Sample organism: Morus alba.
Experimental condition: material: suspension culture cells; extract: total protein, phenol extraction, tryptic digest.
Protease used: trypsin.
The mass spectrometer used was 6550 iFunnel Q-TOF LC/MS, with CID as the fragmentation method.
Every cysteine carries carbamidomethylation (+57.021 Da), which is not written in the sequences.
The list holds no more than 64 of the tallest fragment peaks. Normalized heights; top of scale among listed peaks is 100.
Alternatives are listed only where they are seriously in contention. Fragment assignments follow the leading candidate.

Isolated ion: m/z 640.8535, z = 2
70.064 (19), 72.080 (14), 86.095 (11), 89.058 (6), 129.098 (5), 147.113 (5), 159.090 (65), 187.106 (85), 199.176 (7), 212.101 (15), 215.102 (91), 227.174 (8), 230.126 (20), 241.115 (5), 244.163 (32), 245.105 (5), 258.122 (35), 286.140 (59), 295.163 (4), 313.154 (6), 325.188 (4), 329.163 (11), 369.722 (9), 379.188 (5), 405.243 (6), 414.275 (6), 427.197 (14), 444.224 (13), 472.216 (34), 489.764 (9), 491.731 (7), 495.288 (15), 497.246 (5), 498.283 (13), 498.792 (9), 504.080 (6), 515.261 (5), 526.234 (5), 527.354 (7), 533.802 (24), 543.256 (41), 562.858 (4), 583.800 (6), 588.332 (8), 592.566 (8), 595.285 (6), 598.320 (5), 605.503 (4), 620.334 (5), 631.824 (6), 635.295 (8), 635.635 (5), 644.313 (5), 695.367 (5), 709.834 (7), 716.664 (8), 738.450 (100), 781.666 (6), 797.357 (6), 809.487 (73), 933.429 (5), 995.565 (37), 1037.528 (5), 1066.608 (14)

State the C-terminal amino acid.
K, lysine.

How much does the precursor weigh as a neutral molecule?
A neutral mass of 1279.692 Da follows from (m/z − 1.00728) × 2.

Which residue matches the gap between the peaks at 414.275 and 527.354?
The spacing of 113.079 matches leucine or isoleucine (L/I), whose residue mass is 113.084.

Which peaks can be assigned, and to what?
738.45 -> y7 | 215.10 -> b2 | 187.11 -> a2 | 809.49 -> y8 | 159.09 -> immonium W | 286.14 -> b3 | 543.26 -> b5 | 995.57 -> y9 | 258.12 -> int(AW) | 472.22 -> b4 | 244.16 -> y2 | 533.80 -> y10^2 | 230.13 -> int(AW-CO) | 70.06 -> immonium P | 212.10 -> int(PN) | 495.29 -> int(PNLGL) | 1066.61 -> y10 | 72.08 -> immonium V | 444.22 -> a4 | 498.28 -> y9^2 | 86.10 -> immonium L/I | 369.72 -> y7^2 | 489.76 -> y9-NH3^2 | 527.35 -> y5 | 414.28 -> y4 | 405.24 -> y8^2 | 1037.53 -> b10 | 147.11 -> y1 | 515.26 -> a5 | 325.19 -> int(PNL)

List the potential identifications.
DVAWAPNLGLPK (prob. 99%)

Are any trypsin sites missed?
No missed cleavages.

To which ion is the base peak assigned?
Identity of m/z 738.450: y7 - the last 7 residues (PNLGLPK), charge 1+.

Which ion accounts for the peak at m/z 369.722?
m/z: 369.722 | Ion: y7^2 | Description: the last 7 residues (PNLGLPK), charge 2+

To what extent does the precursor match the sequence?
Error 0.0 ppm vs. calculated m/z 640.8535.